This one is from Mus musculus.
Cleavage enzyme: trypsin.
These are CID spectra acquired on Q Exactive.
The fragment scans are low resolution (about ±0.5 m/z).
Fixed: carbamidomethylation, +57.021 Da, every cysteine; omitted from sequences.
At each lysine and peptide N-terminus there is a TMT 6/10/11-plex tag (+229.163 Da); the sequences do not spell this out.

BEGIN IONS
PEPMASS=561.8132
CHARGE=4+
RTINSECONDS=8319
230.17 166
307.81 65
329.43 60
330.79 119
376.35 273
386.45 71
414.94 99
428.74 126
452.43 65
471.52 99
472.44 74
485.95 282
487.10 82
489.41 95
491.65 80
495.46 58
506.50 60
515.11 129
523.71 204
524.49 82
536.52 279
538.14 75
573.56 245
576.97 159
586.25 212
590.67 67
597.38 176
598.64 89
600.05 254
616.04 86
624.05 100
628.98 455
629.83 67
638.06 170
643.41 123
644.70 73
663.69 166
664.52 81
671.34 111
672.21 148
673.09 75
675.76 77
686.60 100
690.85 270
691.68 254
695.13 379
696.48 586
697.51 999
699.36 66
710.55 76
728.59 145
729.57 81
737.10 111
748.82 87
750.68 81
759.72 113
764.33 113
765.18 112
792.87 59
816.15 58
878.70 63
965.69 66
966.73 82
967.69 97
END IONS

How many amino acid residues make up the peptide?
Its length is 14 residues.

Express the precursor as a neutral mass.
With 1.00728 as the proton mass, (m/z − 1.00728) × 4 = 2243.224 Da.

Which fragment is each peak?
628.98 [y8-H2O(2+)]; 695.13 [y9(2+)]; 485.95 [b6(2+)]; 600.05 [b8(2+)]; 573.56 [y7(2+)]; 597.38 [b3-NH3]; 638.06 [y8(2+)]; 728.59 [b10(2+)]; 428.74 [b5(2+)]; 643.41 [y3-NH3]; 330.79 [y3(2+)]; 759.72 [y10(2+)]; 671.34 [b9(2+)]; 710.55 [b4-NH3]; 452.43 [y5(2+)]; 307.81 [b3(2+)]; 329.43 [b1]; 792.87 [b11(2+)]; 816.15 [y11(2+)]

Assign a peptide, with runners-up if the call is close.
VRELENEVE[+14.0157]NEQKR (good)